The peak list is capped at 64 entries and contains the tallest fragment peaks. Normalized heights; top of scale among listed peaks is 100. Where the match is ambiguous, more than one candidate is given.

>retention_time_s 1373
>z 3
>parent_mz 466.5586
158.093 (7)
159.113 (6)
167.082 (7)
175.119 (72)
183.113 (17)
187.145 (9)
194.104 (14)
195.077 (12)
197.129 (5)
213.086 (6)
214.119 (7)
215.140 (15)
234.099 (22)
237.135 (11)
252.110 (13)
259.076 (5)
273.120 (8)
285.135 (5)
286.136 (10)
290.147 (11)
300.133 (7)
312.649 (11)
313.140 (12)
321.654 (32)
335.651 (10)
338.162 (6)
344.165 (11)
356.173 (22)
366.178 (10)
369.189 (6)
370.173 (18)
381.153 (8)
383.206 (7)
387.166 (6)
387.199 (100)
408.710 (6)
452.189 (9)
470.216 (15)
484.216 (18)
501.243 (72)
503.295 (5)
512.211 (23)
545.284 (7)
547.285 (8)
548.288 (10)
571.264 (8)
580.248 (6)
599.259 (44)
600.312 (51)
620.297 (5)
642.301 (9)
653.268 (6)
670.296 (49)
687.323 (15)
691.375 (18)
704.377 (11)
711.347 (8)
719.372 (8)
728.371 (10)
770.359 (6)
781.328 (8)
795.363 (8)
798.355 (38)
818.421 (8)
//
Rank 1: AFHNEAQVNPDR
P(correct): 99%
Modified residues: none | Chemical formula: C59H88N20O20 | Theoretical neutral mass: 1396.6484 Da | Mass error: +4.0 ppm | Share of listed intensity explained: 66% | Bonds covered: 9 of 11 | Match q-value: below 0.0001
Fragment annotation: 387.20 -> y3, 501.24 -> y4, 175.12 -> y1, 600.31 -> y5, 670.30 -> b6, 599.26 -> b5, 798.36 -> b7, 356.17 -> b3, 370.17 -> y3-NH3, 484.22 -> y4-NH3, 470.22 -> b4, 194.10 -> y3++, 252.11 -> int(HN), 290.15 -> y2, 335.65 -> b6++, 728.37 -> y6, 642.30 -> a6, 452.19 -> int(HNEA), 381.15 -> int(HNE), 273.12 -> y2-NH3, 571.26 -> a5, 781.33 -> b7-NH3, 711.35 -> y6-NH3, 158.09 -> y1-NH3, 300.13 -> b5++, 214.12 -> int(VN), 213.09 -> int(PD), 338.16 -> b3-H2O, 770.36 -> a7, 369.19 -> y3-H2O, 653.27 -> b6-NH3, 285.14 -> int(FH)

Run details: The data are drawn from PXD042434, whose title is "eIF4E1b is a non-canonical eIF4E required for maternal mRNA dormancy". Source species: Danio rerio. Peptides were produced with trypsin as the protease. Fragmentation | HCD.